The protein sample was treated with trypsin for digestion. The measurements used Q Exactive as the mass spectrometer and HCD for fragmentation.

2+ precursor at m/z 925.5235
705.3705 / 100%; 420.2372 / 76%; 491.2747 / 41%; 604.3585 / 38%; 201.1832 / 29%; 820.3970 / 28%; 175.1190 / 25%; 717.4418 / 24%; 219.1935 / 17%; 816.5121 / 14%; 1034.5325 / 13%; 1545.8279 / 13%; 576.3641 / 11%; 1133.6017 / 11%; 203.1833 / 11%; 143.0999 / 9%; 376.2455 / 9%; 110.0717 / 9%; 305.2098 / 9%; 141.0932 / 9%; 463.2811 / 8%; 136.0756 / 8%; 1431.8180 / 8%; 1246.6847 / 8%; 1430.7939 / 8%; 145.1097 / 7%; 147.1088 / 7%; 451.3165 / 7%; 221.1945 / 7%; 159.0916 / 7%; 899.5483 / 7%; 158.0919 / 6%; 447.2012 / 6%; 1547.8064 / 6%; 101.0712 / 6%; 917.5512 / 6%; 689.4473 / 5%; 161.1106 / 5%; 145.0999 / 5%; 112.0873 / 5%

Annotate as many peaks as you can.
y1 +R (175.1190); y7 (705.3705); y8 +N(deam) (820.3970); y10 +TI (1034.5325); y11 +V (1133.6017); y12 +L (1246.6847); y14 +AL (1430.7939); b1 +(itraq8)-D (420.2372); b2 +A (491.2747); b3 +L (604.3585); b4 +L (717.4418); b5 +V (816.5121); b6 +T (917.5512); y1-NH3 (158.0919); y4-NH3 (447.2012); b6-H2O (899.5483); a2 (463.2811); a3 (576.3641); a4 (689.4473); imm R-NH3 (112.0873); whole tag (305.2098)

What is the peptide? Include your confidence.
(itraq8)-DALLVTIN(deam)GIATGMR
Est. probability: 99%

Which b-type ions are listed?
b1, b2, b3, b4, b5 and b6.

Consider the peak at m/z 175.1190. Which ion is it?
The annotation at m/z 175.1190 is y1, which stands for the last residue (R), charge 1+.

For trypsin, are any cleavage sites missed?
Missed sites: 0.